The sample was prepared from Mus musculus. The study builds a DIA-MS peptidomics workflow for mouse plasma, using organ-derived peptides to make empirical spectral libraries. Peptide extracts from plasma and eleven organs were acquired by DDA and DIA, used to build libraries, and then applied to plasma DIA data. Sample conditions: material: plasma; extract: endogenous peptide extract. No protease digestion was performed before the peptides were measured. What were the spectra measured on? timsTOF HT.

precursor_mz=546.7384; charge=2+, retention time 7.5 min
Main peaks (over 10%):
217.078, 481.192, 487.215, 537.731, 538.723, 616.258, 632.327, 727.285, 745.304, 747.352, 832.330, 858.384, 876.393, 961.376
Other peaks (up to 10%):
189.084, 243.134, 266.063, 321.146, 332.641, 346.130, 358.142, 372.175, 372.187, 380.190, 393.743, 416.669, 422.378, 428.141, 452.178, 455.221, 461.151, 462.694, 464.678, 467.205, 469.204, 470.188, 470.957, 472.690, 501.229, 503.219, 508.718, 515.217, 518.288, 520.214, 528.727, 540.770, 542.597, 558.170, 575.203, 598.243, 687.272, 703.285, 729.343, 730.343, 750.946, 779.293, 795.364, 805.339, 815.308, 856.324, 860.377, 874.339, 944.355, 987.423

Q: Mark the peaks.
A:
a2	189.084
b2	217.078
y2-H2O	243.134
b3	346.130
y3-H2O	372.175
internal-NKE	372.187
b7^2+	416.669
b4	461.151
b8^2+	481.192
internal-EDNK	487.215
internal-NKEE	501.229
y8^2+	503.219
y4	518.288
precursor-H2O^2+	537.731
b5-NH3	558.170
b5	575.203
y5	632.327
b6	703.285
y6-H2O	729.343
y6	747.352
b7-NH3	815.308
b7	832.330
y7-H2O	858.384
y7	876.393
b8-NH3	944.355
b8	961.376
y8-H2O	987.423

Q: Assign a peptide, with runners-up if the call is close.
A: SEEDNKEEL
Confidence: 99%

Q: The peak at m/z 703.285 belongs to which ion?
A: Assignment for m/z 703.285: b6, i.e. the first 6 residues (SEEDNK), charge 1+.

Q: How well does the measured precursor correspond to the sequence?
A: That is an error of +0.4 ppm, since the calculated m/z is 546.7382.